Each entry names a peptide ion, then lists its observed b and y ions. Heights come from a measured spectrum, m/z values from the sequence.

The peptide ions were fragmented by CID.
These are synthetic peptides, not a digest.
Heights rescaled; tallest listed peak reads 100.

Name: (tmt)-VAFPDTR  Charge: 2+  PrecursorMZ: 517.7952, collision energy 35
<peaks>
175.119[2] = y_1
276.167[83] = y_2
329.239[2] = b_1
400.276[2] = b_2
547.344[6] = b_3
706.352[2] = y_6
759.424[100] = b_5
</peaks>

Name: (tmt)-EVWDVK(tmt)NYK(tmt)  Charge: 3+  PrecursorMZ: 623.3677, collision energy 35
<peaks>
359.213[9] = b_1
376.276[7] = y_1
458.281[7] = b_2
505.824[8] = y_4^2+
539.339[5] = y_2
555.358[100] = y_5^2+
608.361[9] = b_6^2+
612.871[7] = y_6^2+
644.361[3] = b_3
653.382[6] = y_3
665.382[6] = b_7^2+
705.911[16] = y_7^2+
746.914[5] = b_8^2+
755.445[22] = y_8^2+
759.387[61] = b_4
858.456[25] = b_5
</peaks>

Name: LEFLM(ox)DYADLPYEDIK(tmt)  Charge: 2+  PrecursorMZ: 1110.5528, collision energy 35
<peaks>
376.276[12] = y_1
390.202[1] = b_3
489.360[9] = y_2
604.387[5] = y_3
650.322[4] = b_5
733.429[5] = y_4
765.349[4] = b_6
785.896[4] = y_11^2+
859.413[1] = y_12^2+
896.493[6] = y_5
915.955[2] = y_13^2+
928.412[6] = b_7
989.490[5] = y_14^2+
993.545[100] = y_6
999.449[6] = b_8
1054.011[4] = y_15^2+
1114.476[2] = b_9
1221.656[17] = y_8
1227.560[18] = b_10
1292.694[15] = y_9
1455.757[6] = y_10
1570.784[5] = y_11
1616.719[2] = b_13
1717.819[1] = y_12
1731.746[2] = b_14
1844.830[5] = b_15
</peaks>

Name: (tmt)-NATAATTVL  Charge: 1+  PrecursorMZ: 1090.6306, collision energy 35
<peaks>
344.213[7] = b_1
415.250[11] = b_2
516.298[23] = b_3
587.335[37] = b_4
658.372[61] = b_5
759.420[60] = b_6
860.468[72] = b_7
959.536[100] = b_8
</peaks>

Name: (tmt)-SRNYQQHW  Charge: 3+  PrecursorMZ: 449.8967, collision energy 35
<peaks>
205.097[13] = y_1
237.155[1] = b_2^2+
294.177[2] = b_3^2+
342.156[5] = y_2
375.708[7] = b_4^2+
381.172[13] = y_5^2+
438.193[13] = y_6^2+
439.738[12] = b_5^2+
473.303[1] = b_2
503.767[36] = b_6^2+
572.296[100] = b_7^2+
587.346[2] = b_3
598.273[1] = y_4
878.468[1] = b_5
1006.527[4] = b_6
</peaks>

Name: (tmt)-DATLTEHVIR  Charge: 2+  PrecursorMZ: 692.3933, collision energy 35
<peaks>
288.203[5] = y_2
345.197[32] = b_1
377.714[2] = y_6^2+
387.271[5] = y_3
416.234[12] = b_2
434.256[2] = y_7^2+
484.780[5] = y_8^2+
499.261[66] = b_7^2+
517.282[24] = b_3
520.298[3] = y_9^2+
524.330[100] = y_4
548.795[56] = b_8^2+
605.337[29] = b_9^2+
630.366[20] = b_4
653.373[22] = y_5
731.414[20] = b_5
754.421[14] = y_6
860.456[88] = b_6
867.505[19] = y_7
968.552[20] = y_8
997.515[19] = b_7
1039.589[44] = y_9
1096.584[12] = b_8
1209.668[24] = b_9
</peaks>